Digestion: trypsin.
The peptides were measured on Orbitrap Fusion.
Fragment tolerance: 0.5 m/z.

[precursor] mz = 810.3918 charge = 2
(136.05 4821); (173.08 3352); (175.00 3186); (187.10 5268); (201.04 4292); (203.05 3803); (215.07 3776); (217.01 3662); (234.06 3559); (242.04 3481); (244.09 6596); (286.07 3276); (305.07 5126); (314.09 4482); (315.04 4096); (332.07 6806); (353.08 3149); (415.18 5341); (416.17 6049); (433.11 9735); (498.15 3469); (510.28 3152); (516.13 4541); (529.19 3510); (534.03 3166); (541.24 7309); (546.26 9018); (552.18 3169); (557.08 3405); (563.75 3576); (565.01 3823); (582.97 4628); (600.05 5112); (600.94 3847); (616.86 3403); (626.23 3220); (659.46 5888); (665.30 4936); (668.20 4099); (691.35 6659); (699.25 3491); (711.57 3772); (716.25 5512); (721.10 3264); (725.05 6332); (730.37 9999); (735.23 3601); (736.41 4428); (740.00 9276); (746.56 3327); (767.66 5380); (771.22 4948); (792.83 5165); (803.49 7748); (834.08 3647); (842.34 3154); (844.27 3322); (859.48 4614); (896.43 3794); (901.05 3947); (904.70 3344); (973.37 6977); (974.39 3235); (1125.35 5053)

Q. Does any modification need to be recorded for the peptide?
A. No.

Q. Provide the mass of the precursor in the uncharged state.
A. Neutral mass = 2 × (m/z − 1.00728) = 1618.769 Da.

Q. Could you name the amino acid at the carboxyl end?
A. K, that is, lysine.

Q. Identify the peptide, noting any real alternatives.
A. SDTDDLNEALLQASK, 0.99

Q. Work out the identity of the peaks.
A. y2 (234.06), y3 (305.07), y4 (433.11), y5 (546.26), y6 (659.46), y7 (730.37), y8 (859.48), y9 (973.37), b2 (203.05), b5 (534.03), b3-H2O (286.07), a2 (175.00), y9 isotope (974.39)